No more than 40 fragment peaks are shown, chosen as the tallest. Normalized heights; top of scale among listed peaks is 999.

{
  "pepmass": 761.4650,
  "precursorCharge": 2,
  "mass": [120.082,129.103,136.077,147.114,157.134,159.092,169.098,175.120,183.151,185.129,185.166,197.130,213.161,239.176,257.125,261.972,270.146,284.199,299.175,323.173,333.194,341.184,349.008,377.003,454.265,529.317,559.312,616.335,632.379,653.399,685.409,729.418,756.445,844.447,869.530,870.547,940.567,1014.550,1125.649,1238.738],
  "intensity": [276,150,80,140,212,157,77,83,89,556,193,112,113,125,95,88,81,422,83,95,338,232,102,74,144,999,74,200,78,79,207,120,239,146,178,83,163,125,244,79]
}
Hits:
1. ALVIGQALAGVPVWK [99%]
PTMs: none | Molecular formula: C73H120N18O17 | Monoisotopic mass: 1520.9079 Da | Error: +5.0 ppm | Share of listed intensity explained: 67% | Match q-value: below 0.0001 | Neutral mass: 1520.915 Da | Order taken from the database: A1-L2, G5-Q6, G10-V11, P12-V13
What each peak is:
- 129.103: y1-H2O
- 147.114: y1
- 157.134: a2
- 159.092: Imm-W
- 185.129: b2
- 185.166: int LV-CO
- 197.130: int VP
- 213.161: int LV
- 257.125: int GQA
- 284.199: b3
- 299.175: int IGQ
- 333.194: y2
- 529.317: y4
- 653.399: b7
- 685.409: y6
- 756.445: y7
- 869.530: y8
- 940.567: y9
- 1125.649: y11
- 1238.738: y12

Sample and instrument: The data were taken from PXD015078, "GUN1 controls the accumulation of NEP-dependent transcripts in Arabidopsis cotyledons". The origin of the sample is Arabidopsis thaliana. The sample: strain: Col-0; genotype: wild type; material: seedlings (cotyledons); treatment: lincomycin; time: 6 days after sowing; extract: soluble protein fraction. Proteins were subjected to digestion with trypsin. Instrument | Q Exactive.